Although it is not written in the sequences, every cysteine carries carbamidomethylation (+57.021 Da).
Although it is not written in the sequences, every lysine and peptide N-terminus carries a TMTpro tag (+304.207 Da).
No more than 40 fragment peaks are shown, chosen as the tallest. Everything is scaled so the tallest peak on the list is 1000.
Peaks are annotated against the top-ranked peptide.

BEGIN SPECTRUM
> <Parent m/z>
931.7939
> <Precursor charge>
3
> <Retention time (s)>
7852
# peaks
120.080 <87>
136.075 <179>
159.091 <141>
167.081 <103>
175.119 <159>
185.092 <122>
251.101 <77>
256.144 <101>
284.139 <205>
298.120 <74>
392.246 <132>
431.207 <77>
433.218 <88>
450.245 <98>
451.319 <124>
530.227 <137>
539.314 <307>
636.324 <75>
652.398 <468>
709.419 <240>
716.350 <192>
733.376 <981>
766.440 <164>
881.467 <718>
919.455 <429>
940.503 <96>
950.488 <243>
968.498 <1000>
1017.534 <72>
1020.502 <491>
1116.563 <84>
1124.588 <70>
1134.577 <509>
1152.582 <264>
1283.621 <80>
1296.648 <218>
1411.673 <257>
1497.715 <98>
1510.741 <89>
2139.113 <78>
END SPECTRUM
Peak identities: 120.080 immonium F, 136.075 immonium Y, 159.091 immonium W, 167.081 internal SP-H2O, 175.119 y1, 185.092 internal SP, 256.144 internal WP-CO, 284.139 internal WP, 392.246 b1, 431.207 internal PWF, 433.218 y3-NH3, 450.245 y3, 530.227 internal PSMVD, 539.314 b2, 636.324 y4, 652.398 b3, 709.419 b4, 716.350 y5-NH3, 733.376 y5, 766.440 b5, 881.467 b6, 919.455 y6, 940.503 a7, 950.488 b7-H2O, 968.498 b7, 1020.502 y7, 1116.563 y8-NH3, 1124.588 a9, 1134.577 b9-H2O, 1152.582 b9, 1283.621 b10, 1296.648 y9, 1411.673 y10, 1497.715 b12, 1510.741 y11
Sequence: SFLGGDSPSMVDYLTWPWFQR [0.99]
Formula: C125[13C]7H186N28[15N]2O35S; Matched intensity: 95%; Bond coverage: 17 of 20; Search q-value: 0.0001; Protein match: Glutathione S-transferase omega-1 (Gsto1, O09131); Location: 162-182; Taxon: Mus musculus; Observed mass: 2792.360 Da

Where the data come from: This one is from Mus musculus. Experimental condition: material: chondrocytes; extract: total protein (unenriched); fraction: 11. Digested with trypsin. These spectra were measured on Orbitrap Fusion Lumos.